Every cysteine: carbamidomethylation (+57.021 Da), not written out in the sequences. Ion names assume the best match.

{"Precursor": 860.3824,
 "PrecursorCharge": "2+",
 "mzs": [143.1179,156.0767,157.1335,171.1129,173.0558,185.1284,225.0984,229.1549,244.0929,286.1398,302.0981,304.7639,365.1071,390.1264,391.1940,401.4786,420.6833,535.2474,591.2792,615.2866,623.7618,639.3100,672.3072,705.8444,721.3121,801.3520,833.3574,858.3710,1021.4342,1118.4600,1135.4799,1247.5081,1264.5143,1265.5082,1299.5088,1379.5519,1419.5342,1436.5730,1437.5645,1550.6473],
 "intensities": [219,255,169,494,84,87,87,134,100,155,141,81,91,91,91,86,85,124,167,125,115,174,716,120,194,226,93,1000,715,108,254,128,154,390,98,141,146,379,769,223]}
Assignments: 156.0767: y1+ +H, 615.2866: y5+, 672.3072: y6+ +G, 801.3520: y7+ +E, 858.3710: y8+ +G, 1021.4342: y9+ +Y, 1135.4799: y10+ +N, 1264.5143: y11+ +E, 1379.5519: y12+ +D, 1436.5730: y13+ +G, 171.1129: b2+ +VA, 420.6833: y8-H2O++, 1118.4600: y10-NH3+, 623.7618: y11-H2O++, 1419.5342: y13-NH3+, 143.1179: a2+, 157.1335: int. AI-CO, 173.0558: int. GD, 185.1284: int. AI, 244.0929: int. EN, 286.1398: int. IGD, 302.0981: int. GDE
Interpretation: VAIGDENYGEGSSREH, 0.99
Modifications: none
Chemical formula: C70H106N22O29
Mass error: +0.4 ppm
Bonds covered: 11 of 15
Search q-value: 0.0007
Protein's organism: Caenorhabditis elegans
Specificity: one end was not made by the enzyme
Residues whose order the peaks leave open: V1-A2, S12-E15

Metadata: The sample was taken from Caenorhabditis elegans. The sample: strain: syp-4::ha(ie29); gfp::cosa-1(meIs8); genotype: HA-tagged SYP-4, GFP-tagged COSA-1; material: meiotic nuclei from germline; time: young adult (48 hours after L1); medium: peptone-enriched nematode growth medium with E. coli OP50; treatment: bait: anti-HA antibody (SYP-4::HA); extract: anti-HA immunoprecipitation, in-gel digestion. The proteins had been digested by chymotrypsin.